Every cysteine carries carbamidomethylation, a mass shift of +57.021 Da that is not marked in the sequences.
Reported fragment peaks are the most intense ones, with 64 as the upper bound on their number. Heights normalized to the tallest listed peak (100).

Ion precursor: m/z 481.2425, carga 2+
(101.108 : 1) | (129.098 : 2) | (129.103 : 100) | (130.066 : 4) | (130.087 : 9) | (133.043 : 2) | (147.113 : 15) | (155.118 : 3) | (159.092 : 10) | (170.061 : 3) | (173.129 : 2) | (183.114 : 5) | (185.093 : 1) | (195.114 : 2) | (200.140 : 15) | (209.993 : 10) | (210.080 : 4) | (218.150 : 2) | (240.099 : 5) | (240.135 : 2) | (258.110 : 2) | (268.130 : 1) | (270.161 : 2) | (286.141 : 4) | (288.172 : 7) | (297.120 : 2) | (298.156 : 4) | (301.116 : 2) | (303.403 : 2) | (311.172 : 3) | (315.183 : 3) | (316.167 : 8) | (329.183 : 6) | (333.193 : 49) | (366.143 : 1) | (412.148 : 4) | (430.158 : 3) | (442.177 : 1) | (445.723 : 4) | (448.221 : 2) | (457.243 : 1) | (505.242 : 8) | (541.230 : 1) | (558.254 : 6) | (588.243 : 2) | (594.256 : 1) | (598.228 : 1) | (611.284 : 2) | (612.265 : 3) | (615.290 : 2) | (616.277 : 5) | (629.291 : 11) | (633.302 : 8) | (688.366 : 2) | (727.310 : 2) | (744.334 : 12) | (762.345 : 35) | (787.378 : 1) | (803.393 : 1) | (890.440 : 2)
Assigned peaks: 129.103 = y1-H2O, 333.193 = y2, 762.345 = y6, 200.140 = b2, 147.113 = y1, 744.334 = y6-H2O, 629.291 = b6, 159.092 = W immonium, 130.087 = y1-NH3, 505.242 = y4, 316.167 = y2-NH3, 633.302 = y5, 329.183 = b3, 616.277 = y5-NH3, 240.099 = int EQ-H2O, 183.114 = b2-NH3, 445.723 = y7²⁺, 315.183 = y2-H2O, 311.172 = b3-H2O, 430.158 = int EQGD, 612.265 = b6-NH3, 615.290 = y5-H2O, 611.284 = b6-H2O, 301.116 = int QGD, 890.440 = y7, 448.221 = y3, 258.110 = int EQ, 457.243 = b4, 101.108 = K immonium
Likeliest peptide: AKEQGDWK
Certainty: high, 99%
Also possible: nothing close
Modifications: none | Molecular formula: C42H64N12O14 | Monoisotopic mass: 960.4665 Da | Bond coverage: 7 of 7 | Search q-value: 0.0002 | From protein: Cytochrome c oxidase subunit 4 (COX4, Q9VIQ8) | Location: 77-84 | Measured neutral mass: 960.470 Da | Residues whose order the peaks leave open: none

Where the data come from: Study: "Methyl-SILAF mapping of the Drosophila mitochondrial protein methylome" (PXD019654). Species sampled: Drosophila melanogaster. Proteolytic enzyme: trypsin. Tandem mass spectra were obtained by HCD.